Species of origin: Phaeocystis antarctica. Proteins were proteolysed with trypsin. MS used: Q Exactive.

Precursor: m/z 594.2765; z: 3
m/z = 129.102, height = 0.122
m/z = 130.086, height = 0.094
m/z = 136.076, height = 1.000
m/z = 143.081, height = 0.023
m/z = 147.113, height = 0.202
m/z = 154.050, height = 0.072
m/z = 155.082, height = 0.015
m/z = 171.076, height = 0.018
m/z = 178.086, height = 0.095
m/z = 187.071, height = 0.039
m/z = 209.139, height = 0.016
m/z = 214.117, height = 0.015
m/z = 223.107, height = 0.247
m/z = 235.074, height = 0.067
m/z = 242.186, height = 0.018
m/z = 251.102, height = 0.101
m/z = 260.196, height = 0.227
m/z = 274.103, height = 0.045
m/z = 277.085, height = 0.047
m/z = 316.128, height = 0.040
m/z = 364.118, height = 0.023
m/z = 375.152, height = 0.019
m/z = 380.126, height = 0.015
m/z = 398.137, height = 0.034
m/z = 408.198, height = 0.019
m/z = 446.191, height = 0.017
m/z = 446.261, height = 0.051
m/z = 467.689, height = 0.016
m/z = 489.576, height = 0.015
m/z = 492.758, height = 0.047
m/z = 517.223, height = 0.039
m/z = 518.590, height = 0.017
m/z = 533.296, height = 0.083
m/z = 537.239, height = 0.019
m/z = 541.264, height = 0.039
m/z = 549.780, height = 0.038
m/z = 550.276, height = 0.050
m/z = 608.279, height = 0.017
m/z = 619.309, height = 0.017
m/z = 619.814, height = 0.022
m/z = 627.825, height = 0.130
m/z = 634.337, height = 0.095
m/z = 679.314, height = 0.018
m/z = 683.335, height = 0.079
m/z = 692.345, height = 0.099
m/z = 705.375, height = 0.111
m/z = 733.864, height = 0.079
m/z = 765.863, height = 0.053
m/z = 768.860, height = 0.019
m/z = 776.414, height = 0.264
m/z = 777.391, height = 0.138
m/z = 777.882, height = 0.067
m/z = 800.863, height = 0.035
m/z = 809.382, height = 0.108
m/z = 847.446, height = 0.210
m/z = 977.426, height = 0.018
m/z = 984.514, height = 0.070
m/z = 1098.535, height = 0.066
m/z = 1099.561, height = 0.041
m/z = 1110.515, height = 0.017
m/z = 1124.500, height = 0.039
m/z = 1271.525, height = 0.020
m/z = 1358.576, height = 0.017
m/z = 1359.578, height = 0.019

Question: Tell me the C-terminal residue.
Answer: Lysine (K)

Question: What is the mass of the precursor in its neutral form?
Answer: 1779.808 Da, obtained as 3 × (m/z − 1.00728).

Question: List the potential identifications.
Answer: YSM[+15.9949]EGVNHAAATSGEIK (prob. 99%)

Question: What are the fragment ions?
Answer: 129.102 [y1-H2O], 130.086 [y1-NH3], 136.076 [imm. Y], 143.081 [int(AA)], 147.113 [y1], 187.071 [int(EG)], 214.117 [int(VN)], 223.107 [a2], 235.074 [int(SM[+15.9949])], 242.186 [y2-H2O], 251.102 [b2], 260.196 [y2], 274.103 [int(SGE)], 277.085 [int(M[+15.9949]E)], 364.118 [int(SM[+15.9949]E)], 375.152 [int(TSGE)], 380.126 [b3-H2O], 398.137 [b3], 408.198 [int(GVNH)], 446.261 [y4], 467.689 [b8++], 492.758 [y10++], 533.296 [y5], 541.264 [y11-NH3++], 549.780 [y11++], 619.309 [y13-NH3++], 619.814 [y13-NH3++ isotope], 627.825 [y13++], 634.337 [y6], 683.335 [y14-H2O++], 692.345 [y14++], 705.375 [y7], 733.864 [y15-CH4SO++], 765.863 [y15++], 776.414 [y8], 800.863 [y16-NH3++], 809.382 [y16++], 847.446 [y9], 984.514 [y10]

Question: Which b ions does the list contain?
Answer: b2, b3 and b8.

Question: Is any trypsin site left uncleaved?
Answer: Zero missed sites.

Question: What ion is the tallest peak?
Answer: The m/z 136.076 peak is imm. Y, meaning the immonium ion of tyrosine.